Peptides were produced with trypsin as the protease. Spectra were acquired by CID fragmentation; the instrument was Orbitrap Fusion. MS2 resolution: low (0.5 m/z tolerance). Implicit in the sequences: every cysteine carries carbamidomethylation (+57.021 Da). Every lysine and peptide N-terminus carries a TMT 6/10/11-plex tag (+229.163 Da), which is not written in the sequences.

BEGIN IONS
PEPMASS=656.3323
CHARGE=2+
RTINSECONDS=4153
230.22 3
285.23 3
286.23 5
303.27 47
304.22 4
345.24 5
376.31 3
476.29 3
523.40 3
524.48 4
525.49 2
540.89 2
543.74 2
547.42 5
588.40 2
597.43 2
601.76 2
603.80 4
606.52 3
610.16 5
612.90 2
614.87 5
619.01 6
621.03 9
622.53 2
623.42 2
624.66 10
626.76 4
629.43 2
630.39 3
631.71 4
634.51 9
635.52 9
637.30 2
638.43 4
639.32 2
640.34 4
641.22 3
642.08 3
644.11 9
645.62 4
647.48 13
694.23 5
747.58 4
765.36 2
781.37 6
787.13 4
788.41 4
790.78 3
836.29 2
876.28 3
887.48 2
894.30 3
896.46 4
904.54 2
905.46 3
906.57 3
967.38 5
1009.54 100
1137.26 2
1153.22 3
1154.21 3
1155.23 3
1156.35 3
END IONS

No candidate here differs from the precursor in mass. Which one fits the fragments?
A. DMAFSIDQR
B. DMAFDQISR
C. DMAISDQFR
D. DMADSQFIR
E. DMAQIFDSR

DMAFSIDQR (A).

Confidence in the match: very high, 99%
Annotated peaks: {"1009.54": "b7", "303.27": "y2", "647.48": "prec-H2O^2", "781.37": "b5", "547.42": "b3", "967.38": "y8", "286.23": "y2-NH3", "345.24": "b1", "694.23": "b4", "476.29": "b2", "285.23": "y2-H2O", "765.36": "y6"}